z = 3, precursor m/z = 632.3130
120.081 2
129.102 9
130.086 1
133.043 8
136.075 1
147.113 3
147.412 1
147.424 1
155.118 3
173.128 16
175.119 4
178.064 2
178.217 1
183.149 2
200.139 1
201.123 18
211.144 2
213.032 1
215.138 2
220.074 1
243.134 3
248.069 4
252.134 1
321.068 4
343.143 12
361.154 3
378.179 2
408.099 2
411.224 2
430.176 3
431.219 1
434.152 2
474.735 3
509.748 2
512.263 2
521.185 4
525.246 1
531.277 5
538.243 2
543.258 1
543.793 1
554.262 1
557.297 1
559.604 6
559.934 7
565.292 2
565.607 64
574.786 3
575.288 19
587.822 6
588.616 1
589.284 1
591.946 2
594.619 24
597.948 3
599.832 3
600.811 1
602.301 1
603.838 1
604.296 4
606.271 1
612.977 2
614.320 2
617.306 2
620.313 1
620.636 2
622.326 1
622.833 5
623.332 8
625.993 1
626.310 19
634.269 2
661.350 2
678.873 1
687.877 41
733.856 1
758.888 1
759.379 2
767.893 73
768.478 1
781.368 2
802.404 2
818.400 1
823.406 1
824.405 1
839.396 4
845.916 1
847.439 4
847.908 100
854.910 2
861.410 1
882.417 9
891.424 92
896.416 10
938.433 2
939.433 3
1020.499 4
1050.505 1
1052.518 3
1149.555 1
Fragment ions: 847.908 y13++ | 891.424 y14++ | 767.893 y12++ | 565.607 y13+++ | 687.877 y11++ | 594.619 y14+++ | 626.310 parent-H2O+++ | 201.123 b2 | 173.128 a2 | 343.143 b3-H2O | 882.417 y14-H2O++ | 133.043 Imm-C(cam) | 587.822 y9++ | 531.277 y8++ | 521.185 b4 | 175.119 y1 | 248.069 internal SC[Carbamidomethyl] | 839.396 y13-NH3++ | 321.068 internal C[Carbamidomethyl]C[Carbamidomethyl] | 474.735 y7++ | 361.154 b3 | 759.379 y12-NH3++ | 634.269 b5 | 512.263 y12+++ | 408.099 internal SC[Carbamidomethyl]C[Carbamidomethyl] | 434.152 internal C[Carbamidomethyl]C[Carbamidomethyl]I | 606.271 a5 | 136.075 Imm-Y | 431.219 y6++ | 220.074 internal SC[Carbamidomethyl]-CO | 758.888 y12-H2O++ | 622.326 y10-H2O++ | 678.873 y11-H2O++
Peptide candidates:
- LSC[Carbamidomethyl]C[Carbamidomethyl]ISIISHEYTRR, 99%
Elemental formula: C79H131N25O25S2; Matched intensity: 75%

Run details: Peptide fragmentation: HCD. Origin: chemical peptide synthesis.